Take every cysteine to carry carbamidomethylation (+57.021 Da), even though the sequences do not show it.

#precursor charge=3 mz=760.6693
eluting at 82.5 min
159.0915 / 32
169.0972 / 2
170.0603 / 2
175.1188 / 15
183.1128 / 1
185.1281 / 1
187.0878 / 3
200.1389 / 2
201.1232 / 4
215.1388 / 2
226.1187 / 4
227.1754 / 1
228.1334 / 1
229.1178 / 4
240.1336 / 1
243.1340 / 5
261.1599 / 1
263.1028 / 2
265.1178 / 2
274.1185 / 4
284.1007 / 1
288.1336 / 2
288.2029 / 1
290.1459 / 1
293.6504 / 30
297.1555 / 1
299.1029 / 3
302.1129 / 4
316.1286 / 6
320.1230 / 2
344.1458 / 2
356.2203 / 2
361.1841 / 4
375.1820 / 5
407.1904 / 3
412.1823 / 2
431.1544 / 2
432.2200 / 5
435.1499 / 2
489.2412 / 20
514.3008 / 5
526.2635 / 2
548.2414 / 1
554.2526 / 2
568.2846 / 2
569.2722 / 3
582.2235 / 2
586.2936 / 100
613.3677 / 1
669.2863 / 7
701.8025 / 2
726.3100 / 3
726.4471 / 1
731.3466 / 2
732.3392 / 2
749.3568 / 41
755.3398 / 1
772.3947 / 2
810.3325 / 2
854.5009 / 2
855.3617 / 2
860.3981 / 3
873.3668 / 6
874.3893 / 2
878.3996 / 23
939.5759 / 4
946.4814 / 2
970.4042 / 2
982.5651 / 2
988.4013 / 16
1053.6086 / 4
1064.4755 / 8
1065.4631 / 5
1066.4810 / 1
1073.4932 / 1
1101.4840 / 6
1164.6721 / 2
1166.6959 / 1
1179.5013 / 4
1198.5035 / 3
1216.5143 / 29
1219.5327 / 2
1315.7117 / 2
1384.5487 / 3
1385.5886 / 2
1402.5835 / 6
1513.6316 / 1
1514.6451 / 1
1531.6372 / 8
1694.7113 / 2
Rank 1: KYDFDGFDLDWEYPGAADR
Certainty: 99%
Other contenders: -
Elemental formula: C105H138N24O34
Monoisotopic mass: 2278.9807 Da
Mass error: +2.3 ppm
Backbone bonds with an ion: 15 of 18
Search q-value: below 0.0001
From protein: chitinase (100117528, A0A7M7H4J2)
Protein positions: 141-159
Species: Nasonia vitripennis
Neutral mass: 2278.986 Da
Residues the ladder does not order: K1-D3, F4-D5
Assigned peaks: 159.0915 imm(W); 175.1188 y1; 201.1232 int(DL-28); 226.1187 int(PGA); 229.1178 int(DL); 263.1028 int(DF); 274.1185 int(DW-28); 288.1336 int(WE-28); 290.1459 y2; 293.6504 y6^2; 297.1555 int(PGAA); 302.1129 int(DW); 316.1286 int(WE); 320.1230 int(FDG); 344.1458 int(DLD); 361.1841 y3; 375.1820 y7^2; 407.1904 b3; 412.1823 int(PGAAD); 431.1544 int(DWE); 432.2200 y4; 435.1499 int(DFDG); 489.2412 y5; 568.2846 y6-18; 569.2722 y6-17; 586.2936 y6; 669.2863 b5; 701.8025 b11^2; 726.3100 b6; 731.3466 y7-18; 732.3392 y7-17; 749.3568 y7; 855.3617 b7-18; 860.3981 y8-18; 873.3668 b7; 878.3996 y8; 970.4042 b8-18; 988.4013 b8; 1064.4755 y9; 1073.4932 a9; 1101.4840 b9; 1179.5013 y10; 1198.5035 b10-18; 1216.5143 b10; 1402.5835 b11; 1513.6316 b12-18; 1514.6451 b12-18 M+1; 1531.6372 b12; 1694.7113 b13

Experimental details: Origin (species): Nasonia vitripennis. Protease for the digest: trypsin. The data come from Q Exactive HF.